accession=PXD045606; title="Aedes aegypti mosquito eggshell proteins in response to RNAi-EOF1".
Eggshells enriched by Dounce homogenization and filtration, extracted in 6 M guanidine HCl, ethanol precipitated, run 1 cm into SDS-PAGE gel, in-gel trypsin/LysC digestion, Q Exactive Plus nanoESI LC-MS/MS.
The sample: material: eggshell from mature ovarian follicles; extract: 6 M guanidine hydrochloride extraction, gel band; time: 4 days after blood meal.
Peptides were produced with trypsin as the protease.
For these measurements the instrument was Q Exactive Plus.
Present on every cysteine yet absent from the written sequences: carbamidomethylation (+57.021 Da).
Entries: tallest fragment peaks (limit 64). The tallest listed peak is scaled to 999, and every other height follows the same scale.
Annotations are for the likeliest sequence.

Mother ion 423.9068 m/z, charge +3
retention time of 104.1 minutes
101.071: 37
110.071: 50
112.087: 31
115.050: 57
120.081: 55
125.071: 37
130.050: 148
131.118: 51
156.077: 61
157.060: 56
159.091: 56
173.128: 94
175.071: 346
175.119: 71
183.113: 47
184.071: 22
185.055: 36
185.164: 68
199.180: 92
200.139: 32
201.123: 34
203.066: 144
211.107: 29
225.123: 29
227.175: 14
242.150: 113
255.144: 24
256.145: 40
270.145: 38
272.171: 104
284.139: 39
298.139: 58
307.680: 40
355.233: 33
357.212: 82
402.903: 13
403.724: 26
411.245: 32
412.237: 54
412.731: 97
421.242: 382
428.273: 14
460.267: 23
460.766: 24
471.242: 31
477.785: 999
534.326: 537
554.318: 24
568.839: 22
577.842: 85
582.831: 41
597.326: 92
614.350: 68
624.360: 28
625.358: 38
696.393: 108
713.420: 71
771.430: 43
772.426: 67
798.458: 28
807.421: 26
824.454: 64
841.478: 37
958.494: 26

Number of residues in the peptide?
It has 10 residues.

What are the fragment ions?
175.119 y1; 272.171 y2; 428.273 y3; 614.350 y4; 307.680 y4++; 713.420 y5; 357.212 y5++; 841.478 y6; 421.242 y6++; 477.785 y7++; 534.326 y8++; 577.842 y9++; 203.066 b2; 255.144 y2-NH3; 411.245 y3-NH3; 597.326 y4-NH3; 696.393 y5-NH3; 824.454 y6-NH3; 412.731 y6-NH3++; 568.839 y9-H2O++; 185.055 b2-H2O; 298.139 b3-H2O; 175.071 a2; 173.128 internal-SL-CO; 183.113 internal-SL-H2O; 199.180 internal-LL-CO; 201.123 internal-SL; 227.175 internal-LL; 242.150 internal-LQ; 355.233 internal-LLQ; 101.071 Q immonium; 112.087 R-NH3 immonium; 159.091 W immonium

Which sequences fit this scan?
DSLLQVWRPR [99%]

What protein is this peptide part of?
AAEL000961-PA (AaeL_AAEL000961, Q17MR6), residues 2167 to 2176 (shared; other genes: 3).

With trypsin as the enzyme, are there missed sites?
There are none.